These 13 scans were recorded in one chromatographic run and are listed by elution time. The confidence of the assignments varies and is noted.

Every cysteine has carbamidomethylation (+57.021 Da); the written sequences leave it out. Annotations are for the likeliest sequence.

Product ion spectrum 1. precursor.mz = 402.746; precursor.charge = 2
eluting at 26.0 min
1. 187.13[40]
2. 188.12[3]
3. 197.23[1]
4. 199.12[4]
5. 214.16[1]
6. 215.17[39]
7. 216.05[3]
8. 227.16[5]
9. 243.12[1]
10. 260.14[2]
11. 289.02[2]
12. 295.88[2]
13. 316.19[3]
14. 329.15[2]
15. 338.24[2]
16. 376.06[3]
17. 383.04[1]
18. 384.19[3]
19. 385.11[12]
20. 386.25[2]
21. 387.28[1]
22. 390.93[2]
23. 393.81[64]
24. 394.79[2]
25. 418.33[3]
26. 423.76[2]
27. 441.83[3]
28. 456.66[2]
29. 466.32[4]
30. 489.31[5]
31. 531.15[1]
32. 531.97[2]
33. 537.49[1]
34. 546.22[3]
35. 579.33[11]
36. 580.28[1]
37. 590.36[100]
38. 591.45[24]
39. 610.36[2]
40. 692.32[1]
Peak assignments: nothing assigned
Peptide matches: no reliable match

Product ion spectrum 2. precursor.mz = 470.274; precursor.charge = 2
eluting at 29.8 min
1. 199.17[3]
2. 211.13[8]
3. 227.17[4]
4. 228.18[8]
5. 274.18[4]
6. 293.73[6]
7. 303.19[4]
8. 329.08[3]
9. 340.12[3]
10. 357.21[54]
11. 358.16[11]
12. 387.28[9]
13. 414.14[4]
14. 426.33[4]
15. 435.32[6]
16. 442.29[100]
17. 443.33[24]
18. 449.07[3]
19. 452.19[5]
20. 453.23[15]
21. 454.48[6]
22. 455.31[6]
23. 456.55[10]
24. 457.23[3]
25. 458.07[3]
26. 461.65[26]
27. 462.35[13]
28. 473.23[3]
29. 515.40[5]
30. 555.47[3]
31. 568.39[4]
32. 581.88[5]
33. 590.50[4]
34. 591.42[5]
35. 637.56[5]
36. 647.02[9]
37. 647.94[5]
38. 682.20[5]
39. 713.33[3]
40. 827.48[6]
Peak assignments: nothing assigned
Peptide matches: unidentified

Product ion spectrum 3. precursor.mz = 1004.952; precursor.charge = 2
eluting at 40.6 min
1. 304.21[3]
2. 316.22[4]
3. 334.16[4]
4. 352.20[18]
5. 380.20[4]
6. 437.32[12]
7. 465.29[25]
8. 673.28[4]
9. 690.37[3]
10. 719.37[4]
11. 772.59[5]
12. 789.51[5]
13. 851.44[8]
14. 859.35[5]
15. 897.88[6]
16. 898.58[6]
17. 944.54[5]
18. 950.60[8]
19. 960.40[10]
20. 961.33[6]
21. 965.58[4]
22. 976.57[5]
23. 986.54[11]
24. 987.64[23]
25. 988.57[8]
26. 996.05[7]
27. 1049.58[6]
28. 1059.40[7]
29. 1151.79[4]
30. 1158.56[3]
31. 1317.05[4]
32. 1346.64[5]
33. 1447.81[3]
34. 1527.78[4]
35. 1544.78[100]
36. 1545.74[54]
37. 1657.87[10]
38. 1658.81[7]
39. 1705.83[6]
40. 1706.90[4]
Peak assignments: nothing assigned
Peptide matches: unidentified

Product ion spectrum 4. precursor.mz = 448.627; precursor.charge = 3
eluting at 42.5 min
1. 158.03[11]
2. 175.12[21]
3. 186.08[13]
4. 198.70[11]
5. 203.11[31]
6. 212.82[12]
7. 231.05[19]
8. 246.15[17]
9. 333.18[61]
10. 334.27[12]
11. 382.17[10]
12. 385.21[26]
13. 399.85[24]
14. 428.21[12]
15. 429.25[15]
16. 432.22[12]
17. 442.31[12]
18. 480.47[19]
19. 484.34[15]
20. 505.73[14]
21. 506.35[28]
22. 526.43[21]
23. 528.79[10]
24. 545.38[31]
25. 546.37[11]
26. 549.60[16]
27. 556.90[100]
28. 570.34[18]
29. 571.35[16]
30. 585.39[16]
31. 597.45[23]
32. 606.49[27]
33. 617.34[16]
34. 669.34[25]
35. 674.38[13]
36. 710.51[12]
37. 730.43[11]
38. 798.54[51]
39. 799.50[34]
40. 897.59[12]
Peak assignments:
175.12 y1 +R
385.21 y3 +PL
484.34 y4 +V
597.45 y5 +I
710.51 y6 +I
212.82 b3²⁺ +(pyro)-QRR
480.47 b8²⁺
528.79 b9²⁺ +P
585.39 b10²⁺ +L
158.03 y1-NH3
617.34 y10²⁺ or b5-NH3
Peptide matches:
* (pyro)-QRRPIIIVPLR 98%

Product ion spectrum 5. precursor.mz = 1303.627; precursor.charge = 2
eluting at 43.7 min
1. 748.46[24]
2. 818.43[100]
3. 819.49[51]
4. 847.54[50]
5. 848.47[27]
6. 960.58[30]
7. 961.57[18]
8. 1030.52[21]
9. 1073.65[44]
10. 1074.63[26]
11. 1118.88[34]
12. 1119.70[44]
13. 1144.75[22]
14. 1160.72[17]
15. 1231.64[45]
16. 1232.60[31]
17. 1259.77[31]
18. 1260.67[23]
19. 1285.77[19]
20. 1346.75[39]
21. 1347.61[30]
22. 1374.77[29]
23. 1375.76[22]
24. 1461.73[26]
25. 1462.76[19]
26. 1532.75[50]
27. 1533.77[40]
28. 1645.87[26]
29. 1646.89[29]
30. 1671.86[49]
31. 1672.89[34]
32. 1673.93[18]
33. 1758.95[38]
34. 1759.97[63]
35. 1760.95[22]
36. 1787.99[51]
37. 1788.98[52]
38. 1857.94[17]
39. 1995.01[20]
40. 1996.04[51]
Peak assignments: nothing assigned
Peptide matches: not identified

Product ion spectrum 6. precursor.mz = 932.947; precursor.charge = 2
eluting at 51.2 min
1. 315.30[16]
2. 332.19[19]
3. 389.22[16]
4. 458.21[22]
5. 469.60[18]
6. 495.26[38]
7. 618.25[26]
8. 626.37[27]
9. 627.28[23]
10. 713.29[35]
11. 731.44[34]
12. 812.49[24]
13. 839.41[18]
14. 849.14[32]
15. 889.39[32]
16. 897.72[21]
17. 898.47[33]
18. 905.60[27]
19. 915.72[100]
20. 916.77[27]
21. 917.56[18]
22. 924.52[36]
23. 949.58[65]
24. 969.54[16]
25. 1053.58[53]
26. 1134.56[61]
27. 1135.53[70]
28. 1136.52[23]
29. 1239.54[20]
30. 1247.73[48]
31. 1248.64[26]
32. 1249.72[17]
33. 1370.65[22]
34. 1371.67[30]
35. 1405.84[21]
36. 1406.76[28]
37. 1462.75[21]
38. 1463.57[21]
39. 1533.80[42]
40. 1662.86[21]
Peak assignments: nothing assigned
Peptide matches: unidentified

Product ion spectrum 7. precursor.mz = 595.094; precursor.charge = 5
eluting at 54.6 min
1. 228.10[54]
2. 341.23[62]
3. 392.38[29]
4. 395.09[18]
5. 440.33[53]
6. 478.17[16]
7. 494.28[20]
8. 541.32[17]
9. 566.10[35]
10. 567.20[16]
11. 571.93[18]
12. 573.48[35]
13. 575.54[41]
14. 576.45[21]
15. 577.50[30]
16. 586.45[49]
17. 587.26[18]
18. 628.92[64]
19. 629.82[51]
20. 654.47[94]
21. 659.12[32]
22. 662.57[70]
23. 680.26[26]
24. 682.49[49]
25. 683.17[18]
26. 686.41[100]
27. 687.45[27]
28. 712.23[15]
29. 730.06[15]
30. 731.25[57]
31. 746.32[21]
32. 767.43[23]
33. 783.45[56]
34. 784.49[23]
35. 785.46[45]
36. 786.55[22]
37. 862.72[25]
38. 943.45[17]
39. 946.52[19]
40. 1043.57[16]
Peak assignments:
628.92 y17³⁺
662.57 y18³⁺ +T
686.41 y19³⁺ +A
730.06 y20³⁺ +M
228.10 b3 +GAV
341.23 b4 +L
440.33 b5 +V
785.46 b8 +DET
767.43 b8-H2O
786.55 b8 13C
Peptide matches:
* GAVLVDETMATGLPHVWAAGDCVATHHR 85%

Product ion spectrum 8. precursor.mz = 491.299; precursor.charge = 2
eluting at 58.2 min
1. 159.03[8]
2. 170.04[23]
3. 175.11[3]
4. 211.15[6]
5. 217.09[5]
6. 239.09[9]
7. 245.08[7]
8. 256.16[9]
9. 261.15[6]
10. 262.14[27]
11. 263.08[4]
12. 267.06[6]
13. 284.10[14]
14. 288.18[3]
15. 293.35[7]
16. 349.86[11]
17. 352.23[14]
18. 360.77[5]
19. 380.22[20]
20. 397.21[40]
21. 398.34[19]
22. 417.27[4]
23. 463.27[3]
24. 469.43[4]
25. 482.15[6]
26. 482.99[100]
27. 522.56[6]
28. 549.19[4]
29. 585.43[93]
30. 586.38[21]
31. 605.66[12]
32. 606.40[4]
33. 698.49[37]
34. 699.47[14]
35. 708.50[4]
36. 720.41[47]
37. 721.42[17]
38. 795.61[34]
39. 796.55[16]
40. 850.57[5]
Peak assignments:
175.11 y1 +R
288.18 y2 +I
585.43 y5 +PVT
293.35 y5²⁺
698.49 y6 +L
349.86 y6²⁺
795.61 y7 +P
284.10 b2 +WP
397.21 b3 +L
380.22 b3-NH3
256.16 a2
586.38 y5 13C
699.47 y6 13C
796.55 y7 13C
Peptide matches:
* WPLPVTIR 90%

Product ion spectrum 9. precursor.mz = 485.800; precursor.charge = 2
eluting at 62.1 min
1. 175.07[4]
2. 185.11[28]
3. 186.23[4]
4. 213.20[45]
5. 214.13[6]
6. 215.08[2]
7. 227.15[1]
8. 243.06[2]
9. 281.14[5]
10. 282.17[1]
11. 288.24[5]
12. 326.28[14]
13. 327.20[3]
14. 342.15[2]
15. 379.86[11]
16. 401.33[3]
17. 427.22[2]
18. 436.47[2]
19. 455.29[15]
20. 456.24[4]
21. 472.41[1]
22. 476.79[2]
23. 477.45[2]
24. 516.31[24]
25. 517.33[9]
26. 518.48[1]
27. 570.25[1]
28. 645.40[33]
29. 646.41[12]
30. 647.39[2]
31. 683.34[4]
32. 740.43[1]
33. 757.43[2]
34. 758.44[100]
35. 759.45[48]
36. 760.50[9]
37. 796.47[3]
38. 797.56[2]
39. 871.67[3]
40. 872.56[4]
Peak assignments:
175.07 y1 +R
758.44 y6
379.86 y6²⁺
871.67 y7 +L
436.47 y7²⁺
213.20 b2 +VL
427.22 b4 +DV
796.47 b7 +RRG
740.43 y6-H2O
185.11 a2
759.45 y6 13C
797.56 b7 13C
Peptide matches:
* VLDVRRGR 40%

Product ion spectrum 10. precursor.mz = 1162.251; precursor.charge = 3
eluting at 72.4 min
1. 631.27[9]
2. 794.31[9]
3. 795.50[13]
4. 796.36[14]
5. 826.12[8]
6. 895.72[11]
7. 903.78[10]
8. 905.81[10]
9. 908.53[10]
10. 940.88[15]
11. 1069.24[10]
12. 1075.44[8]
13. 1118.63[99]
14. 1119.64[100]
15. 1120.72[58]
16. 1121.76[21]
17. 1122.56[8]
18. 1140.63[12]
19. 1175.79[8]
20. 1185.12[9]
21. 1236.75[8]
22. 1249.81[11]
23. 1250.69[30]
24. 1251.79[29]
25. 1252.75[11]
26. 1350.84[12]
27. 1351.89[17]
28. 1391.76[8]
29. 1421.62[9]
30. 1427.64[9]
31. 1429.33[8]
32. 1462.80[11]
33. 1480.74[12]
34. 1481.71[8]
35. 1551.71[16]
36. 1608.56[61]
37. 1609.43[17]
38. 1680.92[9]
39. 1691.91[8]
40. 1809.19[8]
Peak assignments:
631.27 y5
794.31 y6 +Y
908.53 y7 +N
1118.63 y9 +PI
1249.81 y10 +M
1350.84 y11 +T
1427.64 b28²⁺
1462.80 y12-NH3
Peptide matches:
* LMLAHTAEAQGVVAAETIAGAETMPINYDMIPR 60%

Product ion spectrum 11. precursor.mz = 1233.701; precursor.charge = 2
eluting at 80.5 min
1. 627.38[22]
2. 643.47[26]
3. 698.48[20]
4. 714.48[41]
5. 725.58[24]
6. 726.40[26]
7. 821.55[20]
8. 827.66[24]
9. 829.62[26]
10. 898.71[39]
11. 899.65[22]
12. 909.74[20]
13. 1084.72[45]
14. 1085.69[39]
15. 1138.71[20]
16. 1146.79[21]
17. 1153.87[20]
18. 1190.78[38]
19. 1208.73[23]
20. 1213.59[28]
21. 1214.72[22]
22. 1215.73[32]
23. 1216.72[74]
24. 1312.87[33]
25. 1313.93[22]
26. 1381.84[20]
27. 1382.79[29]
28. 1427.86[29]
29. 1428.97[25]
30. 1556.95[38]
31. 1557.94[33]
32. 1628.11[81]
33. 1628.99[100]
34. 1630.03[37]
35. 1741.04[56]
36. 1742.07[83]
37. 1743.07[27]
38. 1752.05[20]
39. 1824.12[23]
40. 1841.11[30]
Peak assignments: nothing assigned
Peptide matches: not identified

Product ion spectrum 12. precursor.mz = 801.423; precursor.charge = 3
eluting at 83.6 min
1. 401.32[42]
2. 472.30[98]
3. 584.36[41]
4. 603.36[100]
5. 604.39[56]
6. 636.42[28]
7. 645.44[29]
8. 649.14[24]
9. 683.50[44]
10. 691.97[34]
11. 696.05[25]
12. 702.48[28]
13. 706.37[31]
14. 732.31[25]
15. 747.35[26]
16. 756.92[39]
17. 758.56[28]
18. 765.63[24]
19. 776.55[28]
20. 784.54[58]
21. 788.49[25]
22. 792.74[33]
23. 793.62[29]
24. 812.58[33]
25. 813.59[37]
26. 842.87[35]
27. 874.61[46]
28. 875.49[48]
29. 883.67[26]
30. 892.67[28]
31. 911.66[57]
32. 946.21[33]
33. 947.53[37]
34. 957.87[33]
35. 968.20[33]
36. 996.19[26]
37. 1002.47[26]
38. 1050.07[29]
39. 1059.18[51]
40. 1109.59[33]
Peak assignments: nothing assigned
Peptide matches: no peptide assigned

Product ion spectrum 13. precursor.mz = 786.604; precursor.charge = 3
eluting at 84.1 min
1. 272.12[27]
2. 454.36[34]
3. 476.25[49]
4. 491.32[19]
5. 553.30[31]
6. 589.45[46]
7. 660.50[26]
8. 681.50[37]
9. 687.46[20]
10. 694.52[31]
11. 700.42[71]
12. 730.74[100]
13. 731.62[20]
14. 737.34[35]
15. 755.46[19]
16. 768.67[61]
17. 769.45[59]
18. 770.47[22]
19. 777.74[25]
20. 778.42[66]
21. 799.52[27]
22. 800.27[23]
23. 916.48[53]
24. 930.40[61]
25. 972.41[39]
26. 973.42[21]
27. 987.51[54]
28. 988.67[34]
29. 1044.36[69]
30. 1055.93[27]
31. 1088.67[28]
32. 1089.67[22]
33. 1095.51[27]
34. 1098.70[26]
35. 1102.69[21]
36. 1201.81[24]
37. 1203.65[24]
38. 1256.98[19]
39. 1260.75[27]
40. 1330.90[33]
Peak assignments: nothing assigned
Peptide matches: no reliable match

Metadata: The specimen is from Cutibacterium granulosum DSM 20700. For digestion, trypsin was used. Acquisition: CID on Orbitrap Fusion Lumos. Fragment masses are of low resolution, good to about 0.5 m/z.